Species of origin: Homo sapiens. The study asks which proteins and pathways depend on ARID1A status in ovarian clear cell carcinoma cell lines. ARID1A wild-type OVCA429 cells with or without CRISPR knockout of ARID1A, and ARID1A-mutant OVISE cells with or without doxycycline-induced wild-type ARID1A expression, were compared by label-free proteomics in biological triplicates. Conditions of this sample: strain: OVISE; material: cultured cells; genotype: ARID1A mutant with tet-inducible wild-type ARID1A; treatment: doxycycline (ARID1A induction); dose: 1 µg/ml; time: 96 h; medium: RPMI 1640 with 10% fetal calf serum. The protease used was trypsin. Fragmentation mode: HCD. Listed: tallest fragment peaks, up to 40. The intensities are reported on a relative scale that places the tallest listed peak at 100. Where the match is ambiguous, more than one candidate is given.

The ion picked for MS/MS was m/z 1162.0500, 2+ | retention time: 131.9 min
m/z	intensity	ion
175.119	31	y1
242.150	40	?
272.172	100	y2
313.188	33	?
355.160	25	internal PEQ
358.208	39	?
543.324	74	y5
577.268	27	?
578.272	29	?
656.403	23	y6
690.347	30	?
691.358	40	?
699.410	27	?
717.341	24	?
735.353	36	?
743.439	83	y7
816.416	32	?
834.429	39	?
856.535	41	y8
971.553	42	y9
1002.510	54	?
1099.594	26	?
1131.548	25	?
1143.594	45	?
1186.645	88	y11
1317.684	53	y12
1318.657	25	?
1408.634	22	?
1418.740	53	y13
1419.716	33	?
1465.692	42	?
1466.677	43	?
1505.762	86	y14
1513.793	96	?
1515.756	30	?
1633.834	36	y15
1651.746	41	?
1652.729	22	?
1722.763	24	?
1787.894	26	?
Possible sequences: {"TSMSGPEQSTMSQDISIGTIPR": "near certain, 99%"}
Modified residues: none
Chemical formula: C94H159N27O37S2
Calculated mass: 2322.0832 Da
Species: Homo sapiens
Order not fixed by the main ion series: T1-E7, S12-Q13, G18-I20